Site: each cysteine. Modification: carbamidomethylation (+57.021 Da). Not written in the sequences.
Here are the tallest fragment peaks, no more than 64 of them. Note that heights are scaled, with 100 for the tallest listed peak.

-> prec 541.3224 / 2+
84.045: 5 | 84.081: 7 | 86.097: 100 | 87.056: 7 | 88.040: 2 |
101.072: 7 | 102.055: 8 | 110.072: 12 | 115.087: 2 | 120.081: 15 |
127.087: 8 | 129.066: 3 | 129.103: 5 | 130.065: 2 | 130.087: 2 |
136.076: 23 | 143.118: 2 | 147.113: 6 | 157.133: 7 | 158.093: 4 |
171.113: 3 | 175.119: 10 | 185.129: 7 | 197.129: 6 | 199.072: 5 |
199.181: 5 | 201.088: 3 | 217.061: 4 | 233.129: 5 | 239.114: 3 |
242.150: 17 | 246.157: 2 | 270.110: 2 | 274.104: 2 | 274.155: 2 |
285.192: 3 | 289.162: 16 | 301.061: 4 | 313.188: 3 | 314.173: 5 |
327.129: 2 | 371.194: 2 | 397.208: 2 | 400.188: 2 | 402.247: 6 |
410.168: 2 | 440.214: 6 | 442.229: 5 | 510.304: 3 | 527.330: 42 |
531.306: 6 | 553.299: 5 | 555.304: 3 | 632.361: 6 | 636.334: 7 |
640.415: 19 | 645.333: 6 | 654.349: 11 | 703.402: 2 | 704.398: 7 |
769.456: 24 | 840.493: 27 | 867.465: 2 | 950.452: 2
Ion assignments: 175.119: y1 | 246.157: y2 | 527.330: y5 | 640.415: y6 | 769.456: y7 | 840.493: y8 | 129.066: b2 | 242.150: b3 | 313.188: b4 | 442.229: b5 | 158.093: y1-NH3 | 510.304: y5-NH3 | 101.072: a2 | 285.192: a4 | 157.133: int(AL-CO) | 185.129: int(AL) | 201.088: int(AE) | 314.173: int(LAE) | 84.045: imm. E-H2O | 86.097: imm. L/I | 102.055: imm. E
Assignment: GALAELPALAR 99%
Chemical formula: C48H84N14O14
Calculated mass: 1080.6291 Da
Error: +1.0 ppm
Share of listed intensity explained: 57%
Cleavages seen: 7 of 10
Order not fixed by the main ion series: G1-A2, P7-L9

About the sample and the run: This one is from Pseudomonas aeruginosa BWHPSA046. The sample: strain: PAO1; material: total cell lysate; extract: streptavidin enrichment of desthiobiotin-clicked proteins. Peptides were generated by digestion with trypsin. These spectra were measured on Q Exactive Plus. Multiply charged fragments may be listed at their singly charged m/z, since the data were charge-deconvoluted.